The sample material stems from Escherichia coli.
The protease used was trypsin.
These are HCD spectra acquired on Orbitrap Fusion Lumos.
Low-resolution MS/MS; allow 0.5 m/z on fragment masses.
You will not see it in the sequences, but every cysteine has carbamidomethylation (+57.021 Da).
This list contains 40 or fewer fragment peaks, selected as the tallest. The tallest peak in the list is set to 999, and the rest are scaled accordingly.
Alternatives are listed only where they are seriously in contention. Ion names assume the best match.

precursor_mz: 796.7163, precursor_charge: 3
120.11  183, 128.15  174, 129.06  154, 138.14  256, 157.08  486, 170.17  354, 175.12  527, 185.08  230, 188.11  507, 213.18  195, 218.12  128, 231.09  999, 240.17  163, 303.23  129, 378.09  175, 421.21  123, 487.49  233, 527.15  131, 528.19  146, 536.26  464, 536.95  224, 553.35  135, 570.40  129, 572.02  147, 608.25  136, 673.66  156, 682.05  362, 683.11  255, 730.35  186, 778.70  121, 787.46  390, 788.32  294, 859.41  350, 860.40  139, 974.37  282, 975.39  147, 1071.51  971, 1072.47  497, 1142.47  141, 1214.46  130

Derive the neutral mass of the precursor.
2387.127 Da, i.e. (m/z − 1.00728) × 3.

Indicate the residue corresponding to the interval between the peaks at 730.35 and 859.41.
For a gap of 129.06, the match is glutamate (E), with residue mass 129.04.

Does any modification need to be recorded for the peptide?
Yes (oxidation on M9).

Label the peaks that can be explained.
y1+ +R	175.12
y2+ +K	303.23
y6+	730.35
y7+ +E	859.41
y9+ +PD	1071.51
y9++	536.26
y10+ +A	1142.47
y10++	572.02
b2+ +AI	185.08
b5+ +QKE	570.40
b5-NH3+	553.35
a2+ or y1-H2O+	157.08
y8+ or y17++	974.37
y7+ 13C	860.40
y9+ 13C	1072.47

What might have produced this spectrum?
  AIQKELGEM(+15.99)DDAPDENEALKR (0.99)

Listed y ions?
y1, y2, y6, y7, y9 and y10.

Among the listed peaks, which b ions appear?
b2 and b5.